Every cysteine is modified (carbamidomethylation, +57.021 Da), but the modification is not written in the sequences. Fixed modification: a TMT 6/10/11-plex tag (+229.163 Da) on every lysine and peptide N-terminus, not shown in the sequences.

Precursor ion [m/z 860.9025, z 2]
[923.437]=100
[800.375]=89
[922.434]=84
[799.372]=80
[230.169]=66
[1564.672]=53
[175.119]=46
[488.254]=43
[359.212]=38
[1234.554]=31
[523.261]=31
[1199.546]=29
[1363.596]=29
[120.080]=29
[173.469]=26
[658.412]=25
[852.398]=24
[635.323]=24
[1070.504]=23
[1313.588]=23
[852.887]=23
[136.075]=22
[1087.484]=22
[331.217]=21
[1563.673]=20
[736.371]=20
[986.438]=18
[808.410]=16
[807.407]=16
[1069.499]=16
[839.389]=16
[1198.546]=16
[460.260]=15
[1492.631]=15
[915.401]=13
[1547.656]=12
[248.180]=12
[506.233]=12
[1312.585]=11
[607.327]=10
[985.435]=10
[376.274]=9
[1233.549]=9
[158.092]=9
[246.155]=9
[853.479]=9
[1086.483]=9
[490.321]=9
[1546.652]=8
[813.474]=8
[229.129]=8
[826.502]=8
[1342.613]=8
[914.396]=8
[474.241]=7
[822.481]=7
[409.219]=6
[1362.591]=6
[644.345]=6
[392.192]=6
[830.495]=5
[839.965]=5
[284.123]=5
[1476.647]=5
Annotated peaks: 175.119 (y1), 246.155 (y2), 409.219 (y3), 523.261 (y4), 799.372 (y6), 914.396 (y7), 985.435 (y8), 1086.483 (y9), 1233.549 (y10), 1362.591 (y11), 359.212 (b1), 488.254 (b2), 635.323 (b3), 736.371 (b4), 807.407 (b5), 922.434 (b6), 1069.499 (b7), 1198.546 (b8), 1312.585 (b9), 158.092 (y1-NH3), 229.129 (y2-NH3), 392.192 (y3-NH3), 506.233 (y4-NH3), 331.217 (a1), 460.260 (a2), 607.327 (a3), 120.080 (immonium F), 136.075 (immonium Y), 230.169 (tag ion), 808.410 (b5 isotope)
What it could be:
#1 EEFTADFENYAR | secure, 99%
Formula: C74[13C]4H110N17[15N]O26
Calculated monoisotopic mass: 1719.7943 Da
Error: -2.2 ppm
Intensity explained: 50%
Backbone bonds with an ion: 11 of 11
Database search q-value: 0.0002
Organism: Chaetomium thermophilum
Measured neutral mass: 1719.790 Da
Order not fixed by the main ion series: none

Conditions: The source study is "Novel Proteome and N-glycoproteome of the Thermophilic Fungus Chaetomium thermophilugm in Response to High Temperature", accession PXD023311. The analysed material came from Thermochaetoides thermophila. Sample conditions: strain: CGMCC 3.17990; material: mycelium; medium: CCM medium; time: 3 days growth; temperature: 30, 50 and 55 °C mixed in one TMT set; fraction: 3. Proteolysis was carried out with trypsin. The spectra come from Q Exactive Plus, and fragmentation was by HCD.